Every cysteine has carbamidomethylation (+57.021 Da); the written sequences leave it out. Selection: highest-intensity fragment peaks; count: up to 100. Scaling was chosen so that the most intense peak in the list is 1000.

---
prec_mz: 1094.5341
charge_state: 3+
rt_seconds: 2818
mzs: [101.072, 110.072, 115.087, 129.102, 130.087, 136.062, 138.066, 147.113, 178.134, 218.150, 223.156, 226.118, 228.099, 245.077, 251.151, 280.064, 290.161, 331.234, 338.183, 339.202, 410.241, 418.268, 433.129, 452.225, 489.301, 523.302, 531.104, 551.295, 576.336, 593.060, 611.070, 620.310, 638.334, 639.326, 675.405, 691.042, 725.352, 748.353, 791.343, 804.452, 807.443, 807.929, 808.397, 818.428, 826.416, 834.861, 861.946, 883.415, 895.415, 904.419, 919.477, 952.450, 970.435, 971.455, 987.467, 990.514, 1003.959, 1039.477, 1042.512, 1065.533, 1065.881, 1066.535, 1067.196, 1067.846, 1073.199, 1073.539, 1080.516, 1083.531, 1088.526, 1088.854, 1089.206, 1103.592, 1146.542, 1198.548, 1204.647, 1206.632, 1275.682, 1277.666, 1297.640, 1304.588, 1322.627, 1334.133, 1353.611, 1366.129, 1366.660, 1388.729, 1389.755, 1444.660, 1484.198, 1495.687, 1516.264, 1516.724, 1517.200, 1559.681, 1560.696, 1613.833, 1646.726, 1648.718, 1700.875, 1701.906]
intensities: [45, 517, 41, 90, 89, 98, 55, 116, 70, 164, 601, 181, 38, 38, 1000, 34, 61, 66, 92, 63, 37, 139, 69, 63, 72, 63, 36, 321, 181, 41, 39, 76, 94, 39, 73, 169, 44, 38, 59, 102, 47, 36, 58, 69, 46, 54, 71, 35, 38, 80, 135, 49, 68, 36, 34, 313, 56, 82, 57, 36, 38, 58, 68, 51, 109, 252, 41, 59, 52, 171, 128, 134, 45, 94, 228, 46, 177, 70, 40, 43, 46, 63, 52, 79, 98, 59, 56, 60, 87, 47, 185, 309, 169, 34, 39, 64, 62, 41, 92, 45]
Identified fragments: y1 at 147.113 | y2 at 218.150 | y3 at 331.234 | y4 at 418.268 | y5 at 489.301 | y6 at 576.336 | y7 at 675.405 | y8 at 804.452 | y9 at 919.477 | y10 at 990.514 | y11 at 1103.592 | y12 at 1204.647 | y13 at 1275.682 | y16++ at 807.443 | y17 at 1700.875 | y20++ at 1042.512 | y26++ at 1322.627 | y27++ at 1366.129 | b2 at 251.151 | b3 at 338.183 | b4 at 452.225 | b5 at 551.295 | b6 at 638.334 | b7 at 725.352 | b8 at 826.416 | b9 at 883.415 | b11 at 1083.531 | b12 at 1198.548 | b14 at 1444.660 | b15++ at 791.343 | b16++ at 834.861 | b19++ at 1003.959 | b20++ at 1039.477 | b22++ at 1146.542 | b26++ at 1353.611 | y1-H2O at 129.102 | y1-NH3 at 130.087 | b6-H2O at 620.310 | b8-H2O at 808.397 | b10-H2O at 952.450 | b11-H2O at 1065.533 | b11-NH3 at 1066.535 | a2 at 223.156 | a5 at 523.302 | prec-CH4SO+++ at 1073.199 | prec-H2O+++ at 1088.526 | prec-NH3+++ at 1088.854 | internal PQ at 226.118 | internal DE at 245.077 | internal PQL at 339.202 | internal PQLA at 410.241 | immonium Q at 101.072 | immonium H at 110.072 | prec-CH4SO+++ isotope at 1073.539
Proposed peptide: HLSNVSSTGSIDM[Oxidation]VDSPQLATLADEVSASLAK with a sodium ion in place of a proton (+21.982 Da); the site is not settled
Match confidence: fairly high
Lower-ranked matches: none
Neutral mass: 3280.580 Da

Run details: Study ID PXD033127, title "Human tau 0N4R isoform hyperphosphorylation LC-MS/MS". The specimen is from Homo sapiens. Recorded for this sample: material: recombinant tau 0N4R protein; genotype: wild type tau; treatment: PKA then GSK-3beta phosphorylation. The proteins underwent trypsin digestion. Instrument used: Q Exactive.